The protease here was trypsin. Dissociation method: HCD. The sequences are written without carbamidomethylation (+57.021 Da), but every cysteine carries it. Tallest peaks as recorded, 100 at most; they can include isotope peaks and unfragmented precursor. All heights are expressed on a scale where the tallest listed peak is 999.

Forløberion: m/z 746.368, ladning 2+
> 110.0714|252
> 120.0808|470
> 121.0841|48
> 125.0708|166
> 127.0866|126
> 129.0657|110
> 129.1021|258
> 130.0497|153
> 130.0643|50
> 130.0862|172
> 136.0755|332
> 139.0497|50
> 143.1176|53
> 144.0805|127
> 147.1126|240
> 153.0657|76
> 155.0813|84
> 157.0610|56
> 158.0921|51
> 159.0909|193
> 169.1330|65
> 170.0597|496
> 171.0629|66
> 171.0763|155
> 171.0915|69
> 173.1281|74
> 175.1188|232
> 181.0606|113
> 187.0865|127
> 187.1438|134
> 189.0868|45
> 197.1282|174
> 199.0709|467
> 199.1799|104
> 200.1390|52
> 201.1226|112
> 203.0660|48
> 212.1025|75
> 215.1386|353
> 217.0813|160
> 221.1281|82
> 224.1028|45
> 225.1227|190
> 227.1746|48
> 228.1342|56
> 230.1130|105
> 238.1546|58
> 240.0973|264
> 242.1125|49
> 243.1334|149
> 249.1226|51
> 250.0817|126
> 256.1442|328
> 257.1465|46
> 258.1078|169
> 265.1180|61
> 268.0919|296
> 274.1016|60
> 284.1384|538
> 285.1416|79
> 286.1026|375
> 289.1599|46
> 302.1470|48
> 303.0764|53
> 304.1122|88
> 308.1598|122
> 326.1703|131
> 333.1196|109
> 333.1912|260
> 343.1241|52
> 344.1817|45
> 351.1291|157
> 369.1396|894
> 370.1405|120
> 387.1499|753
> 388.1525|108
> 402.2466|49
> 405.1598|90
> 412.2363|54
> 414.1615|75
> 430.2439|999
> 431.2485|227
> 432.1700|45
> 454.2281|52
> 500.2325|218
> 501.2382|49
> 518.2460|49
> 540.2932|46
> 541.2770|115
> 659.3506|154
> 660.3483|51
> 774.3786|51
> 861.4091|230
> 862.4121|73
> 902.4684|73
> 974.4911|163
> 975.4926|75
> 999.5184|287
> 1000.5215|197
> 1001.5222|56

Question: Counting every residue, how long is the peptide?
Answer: A total of 13 residues.

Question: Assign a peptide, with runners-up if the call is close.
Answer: (+42.01)-SSSTLISDTQPWK [99%]

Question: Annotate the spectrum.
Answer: 129.1021 y1-H2O, 130.0497 b1, 130.0862 y1-NH3, 147.1126 y1, 159.0909 imm. W, 189.0868 a2, 199.0709 b2-H2O, 217.0813 b2, 286.1026 b3-H2O, 304.1122 b3, 333.1912 y2, 387.1499 b4-H2O, 388.1525 b4-H2O isotope, 405.1598 b4, 412.2363 y3-H2O, 430.2439 y3, 431.2485 y3 isotope, 432.1700 int. SDTQ, 500.2325 b5-H2O, 501.2382 b5-H2O isotope, 518.2460 b5, 540.2932 y4-H2O, 541.2770 y4-NH3, 659.3506 y5, 660.3483 y5 isotope, 774.3786 y6, 861.4091 y7, 862.4121 y7 isotope, 974.4911 y8, 975.4926 y8 isotope
Probably co-isolated: ELTFPGSVQEINR [z=2] - 175.1188 y1, 243.1334 b2, 289.1599 y2, 344.1817 b3, 402.2466 y3, 902.4684 y8, 999.5184 y9